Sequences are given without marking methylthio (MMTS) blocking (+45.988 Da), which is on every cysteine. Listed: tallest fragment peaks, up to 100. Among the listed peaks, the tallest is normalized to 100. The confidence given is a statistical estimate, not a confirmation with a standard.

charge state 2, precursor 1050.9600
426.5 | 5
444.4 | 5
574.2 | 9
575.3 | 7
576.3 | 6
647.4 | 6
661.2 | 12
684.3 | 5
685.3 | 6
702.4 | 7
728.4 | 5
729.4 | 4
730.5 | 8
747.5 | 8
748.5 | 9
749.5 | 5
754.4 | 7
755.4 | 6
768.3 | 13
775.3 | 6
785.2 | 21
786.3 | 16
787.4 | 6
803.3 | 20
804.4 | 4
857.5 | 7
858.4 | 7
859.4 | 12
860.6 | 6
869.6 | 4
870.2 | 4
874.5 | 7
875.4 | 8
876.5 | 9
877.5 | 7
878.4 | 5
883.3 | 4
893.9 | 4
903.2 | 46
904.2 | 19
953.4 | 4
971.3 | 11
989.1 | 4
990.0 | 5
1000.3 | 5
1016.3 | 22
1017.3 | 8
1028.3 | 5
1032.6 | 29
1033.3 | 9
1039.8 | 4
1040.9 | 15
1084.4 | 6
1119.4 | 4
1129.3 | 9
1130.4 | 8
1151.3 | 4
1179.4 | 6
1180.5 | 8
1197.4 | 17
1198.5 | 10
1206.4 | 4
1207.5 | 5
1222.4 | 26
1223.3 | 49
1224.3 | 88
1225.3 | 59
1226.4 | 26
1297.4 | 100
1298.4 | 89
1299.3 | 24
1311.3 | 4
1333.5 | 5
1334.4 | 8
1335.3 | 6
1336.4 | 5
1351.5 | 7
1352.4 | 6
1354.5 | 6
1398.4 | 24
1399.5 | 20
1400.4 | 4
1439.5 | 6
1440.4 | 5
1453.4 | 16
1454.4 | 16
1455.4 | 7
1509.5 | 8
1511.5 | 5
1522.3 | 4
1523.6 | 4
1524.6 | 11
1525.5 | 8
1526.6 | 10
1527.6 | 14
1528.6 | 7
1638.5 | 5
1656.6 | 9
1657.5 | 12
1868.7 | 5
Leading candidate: NTEVEETPALINQSCYDK at M+1
ID confidence: 0.80
Other contenders: NTEVEETPALINQ[Deamidated]SCYDK [0.05]
The extra dalton could be deamidation or an isotope peak.
Protein: Glycine cleavage system H protein (BEMITA_LOCUS2869, A0A9P0A3C0) | Measured neutral mass: 2099.905 Da (M+1 peak)
Interpreted peaks (first sequence): 574.2 (y4); 661.2 (y5); 684.3 (b6-H2O); 685.3 (b6-NH3); 702.4 (b6); 775.3 (a7); 785.2 (b7-H2O); 803.3 (b7); 804.4 (b7 M+1); 883.3 (b8-NH3); 903.2 (y7); 904.2 (y7 M+1); 953.4 (b9-H2O); 971.3 (b9); 1016.3 (y8); 1017.3 (y8 M+1); 1084.4 (b10); 1129.3 (y9); 1130.4 (y9 M+1); 1179.4 (b11-H2O); 1180.5 (b11-NH3); 1197.4 (b11); 1198.5 (b11 M+1); 1297.4 (y11); 1298.4 (y11 M+1); 1311.3 (b12); 1398.4 (y12); 1399.5 (y12 M+1); 1439.5 (b13); 1440.4 (b13 M+1); 1509.5 (b14-NH3 or y13-H2O); 1526.6 (b14); 1527.6 (y13); 1528.6 (y13 M+1); 1638.5 (y14-H2O); 1656.6 (y14); 1657.5 (b15-H2O)

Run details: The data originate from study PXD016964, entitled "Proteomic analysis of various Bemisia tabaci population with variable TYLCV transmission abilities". The material is from Bemisia tabaci. For digestion, trypsin was used. Run on LTQ Orbitrap Velos. Fragment m/z values are accurate only to about 0.5.